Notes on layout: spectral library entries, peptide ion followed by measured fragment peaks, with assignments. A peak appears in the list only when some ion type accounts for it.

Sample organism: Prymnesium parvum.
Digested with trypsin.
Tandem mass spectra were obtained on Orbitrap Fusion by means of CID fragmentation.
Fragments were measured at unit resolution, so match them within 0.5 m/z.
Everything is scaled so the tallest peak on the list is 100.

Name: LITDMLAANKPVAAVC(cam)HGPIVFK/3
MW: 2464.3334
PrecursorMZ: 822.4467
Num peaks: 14
574.2 30 b5
600.3 31 y11²⁺
660.3 39 y6
697.8 41 y13²⁺
740.4 26 b7-H2O
747.2 100 y21³⁺
797.6 28 y7
854.4 45 y16²⁺
890.2 43 y17²⁺
946.4 42 y18²⁺
957.5 56 y8
1056.5 37 y9
1086.4 47 b21²⁺
1120.1 93 y21²⁺
Match confidence: 99%